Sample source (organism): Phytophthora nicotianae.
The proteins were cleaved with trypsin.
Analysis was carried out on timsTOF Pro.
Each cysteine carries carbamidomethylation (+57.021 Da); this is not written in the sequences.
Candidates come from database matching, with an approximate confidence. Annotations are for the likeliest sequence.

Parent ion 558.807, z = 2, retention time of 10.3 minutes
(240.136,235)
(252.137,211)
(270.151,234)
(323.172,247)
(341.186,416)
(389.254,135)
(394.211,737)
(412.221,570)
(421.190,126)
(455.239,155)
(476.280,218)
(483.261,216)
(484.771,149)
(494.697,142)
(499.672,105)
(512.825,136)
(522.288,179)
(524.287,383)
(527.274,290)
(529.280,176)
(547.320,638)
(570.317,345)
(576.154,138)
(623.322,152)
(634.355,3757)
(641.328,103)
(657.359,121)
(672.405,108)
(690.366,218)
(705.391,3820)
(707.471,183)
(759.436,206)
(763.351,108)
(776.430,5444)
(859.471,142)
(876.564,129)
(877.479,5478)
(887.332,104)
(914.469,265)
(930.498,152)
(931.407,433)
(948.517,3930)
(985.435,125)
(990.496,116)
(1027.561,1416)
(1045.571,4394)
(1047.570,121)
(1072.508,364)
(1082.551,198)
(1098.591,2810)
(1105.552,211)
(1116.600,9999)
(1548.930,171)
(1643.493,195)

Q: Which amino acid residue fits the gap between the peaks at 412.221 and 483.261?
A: A gap of 71.040 fits alanine (A), residue mass 71.037.

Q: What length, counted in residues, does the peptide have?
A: It contains 12 residues.

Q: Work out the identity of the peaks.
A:
1116.600 → precursor
877.479 → y9
776.430 → y8
1045.571 → y11
948.517 → y10
705.391 → y7
634.355 → y6
1027.561 → y11-H2O
394.211 → b5-H2O
547.320 → y5
412.221 → b5
341.186 → b4
323.172 → b4-H2O
240.136 → b3
476.280 → y4
483.261 → b6
623.322 → b8-H2O
930.498 → y10-H2O
859.471 → y9-H2O
389.254 → y3
641.328 → b8

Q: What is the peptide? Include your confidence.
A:
1. APATAASASLTR [99%]

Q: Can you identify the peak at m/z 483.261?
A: m/z 483.261 is labelled b6, which refers to the first 6 residues (APATAA), charge 1+.

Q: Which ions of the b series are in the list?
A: b3, b4, b5, b6 and b8.

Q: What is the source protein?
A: V-SNARE coiled-coil homology domain-containing protein (L915_05672, W2H613), residues 2 to 13; it is shared, with other genes numbering 3.